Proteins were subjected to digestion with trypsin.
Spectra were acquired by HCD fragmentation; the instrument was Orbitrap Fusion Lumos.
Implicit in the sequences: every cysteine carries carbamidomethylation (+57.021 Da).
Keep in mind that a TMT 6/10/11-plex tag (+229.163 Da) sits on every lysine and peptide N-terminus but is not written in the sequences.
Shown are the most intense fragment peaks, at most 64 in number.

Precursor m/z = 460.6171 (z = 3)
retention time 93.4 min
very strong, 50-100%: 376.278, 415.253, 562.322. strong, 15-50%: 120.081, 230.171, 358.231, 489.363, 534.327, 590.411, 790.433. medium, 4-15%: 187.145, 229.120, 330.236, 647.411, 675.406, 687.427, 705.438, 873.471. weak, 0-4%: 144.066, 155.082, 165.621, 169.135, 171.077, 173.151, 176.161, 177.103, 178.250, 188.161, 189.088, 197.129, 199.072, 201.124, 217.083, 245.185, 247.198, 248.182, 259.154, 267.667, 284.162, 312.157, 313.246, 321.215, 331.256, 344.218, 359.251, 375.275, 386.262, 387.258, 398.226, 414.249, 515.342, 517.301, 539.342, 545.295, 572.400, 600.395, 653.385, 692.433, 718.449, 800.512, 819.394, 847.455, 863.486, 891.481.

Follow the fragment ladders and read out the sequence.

The precursor's neutral mass is 1378.829 Da, given m/z 460.6171 and charge 3+.

y ladder, read from the C-terminal end, beginning with water plus a proton (19.018):
y1 376.278: +357.260 = K(+229.16)
y2 489.363: +113.085 = L/I
y3 590.411: +101.048 = T
y4 705.438: +115.027 = D
Beyond the last y ion, up to the whole peptide (MH+): 674.40 = a gap, left open

b series, N-terminal residue first, counted from a proton (1.007):
b1 358.231: +357.224 = Q with the terminal +229.16
b2 415.253: +57.022 = G
b3 562.322: +147.069 = F
b4 675.406: +113.084 = L/I
b5 790.433: +115.027 = D
b6 891.481: +101.048 = T
Step from the last b ion to MH+ less water: 470.35 = maybe K(+229.16) + L/I; order not shown

QGFLDTLK is the matched peptide, and its calculated mass is 1378.823 Da. The ladders do not distinguish L from I.

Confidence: 0.99
Peak annotations: y1 376.278 | y2 489.363 | y2 2+ 245.185 | y3 590.411 | y4 705.438 | b1 358.231 | b2 415.253 | b3 562.322 | b4 675.406 | b5 790.433 | b6 891.481 | y1-NH3 359.251 | y3-H2O 572.400 | y4-H2O 687.427 | y4-H2O 2+ 344.218 | y5-H2O 800.512 | b2-NH3 398.226 | b3-NH3 545.295 | b6-H2O 873.471 | a1 330.236 | a2 387.258 | a3 534.327 | a4 647.411 | a6 863.486 | DT-CO internal 189.088 | DT-H2O internal 199.072 | LD-CO internal 201.124 | DT internal 217.083 | LD internal 229.120 | imm(F) 120.081 | tag ion 230.171